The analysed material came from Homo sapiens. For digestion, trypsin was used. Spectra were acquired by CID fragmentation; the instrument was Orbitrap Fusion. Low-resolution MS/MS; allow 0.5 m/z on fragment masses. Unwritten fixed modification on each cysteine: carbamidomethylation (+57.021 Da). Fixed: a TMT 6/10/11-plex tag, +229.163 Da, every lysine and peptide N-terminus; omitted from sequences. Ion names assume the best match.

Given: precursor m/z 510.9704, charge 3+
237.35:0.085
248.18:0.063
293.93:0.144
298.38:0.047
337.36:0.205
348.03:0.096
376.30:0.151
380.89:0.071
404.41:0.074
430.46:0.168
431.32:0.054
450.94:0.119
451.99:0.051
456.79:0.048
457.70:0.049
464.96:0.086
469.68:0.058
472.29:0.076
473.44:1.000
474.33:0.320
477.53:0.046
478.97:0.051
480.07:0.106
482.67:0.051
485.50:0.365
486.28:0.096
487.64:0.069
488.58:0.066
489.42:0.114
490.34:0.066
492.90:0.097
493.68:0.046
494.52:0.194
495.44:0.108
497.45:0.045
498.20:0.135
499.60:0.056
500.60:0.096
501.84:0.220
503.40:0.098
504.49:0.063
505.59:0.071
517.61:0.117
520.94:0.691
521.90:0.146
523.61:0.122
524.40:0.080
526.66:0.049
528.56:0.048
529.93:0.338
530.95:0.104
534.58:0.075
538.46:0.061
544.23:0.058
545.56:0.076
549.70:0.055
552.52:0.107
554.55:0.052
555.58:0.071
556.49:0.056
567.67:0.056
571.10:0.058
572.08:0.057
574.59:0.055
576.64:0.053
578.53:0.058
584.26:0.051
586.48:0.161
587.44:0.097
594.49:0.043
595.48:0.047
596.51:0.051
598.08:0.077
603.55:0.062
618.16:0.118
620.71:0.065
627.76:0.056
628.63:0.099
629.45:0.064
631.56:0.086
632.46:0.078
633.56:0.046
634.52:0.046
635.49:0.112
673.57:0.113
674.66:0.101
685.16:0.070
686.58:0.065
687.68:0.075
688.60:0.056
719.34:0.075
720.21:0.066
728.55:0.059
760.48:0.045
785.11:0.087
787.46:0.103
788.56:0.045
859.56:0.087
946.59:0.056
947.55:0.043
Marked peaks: 376.30 = y1; 473.44 = y2; 237.35 = y2(2+); 586.48 = y3; 293.93 = y3(2+); 673.57 = y4; 337.36 = y4(2+); 450.94 = y6(2+); 529.93 = b8(2+); 520.94 = b8-H2O(2+)
Rank 1: SNAENISIPK, 55% or MPSLEISAPK, 15%
The fragments do not clearly separate these candidates.
Measured neutral mass: 1529.889 Da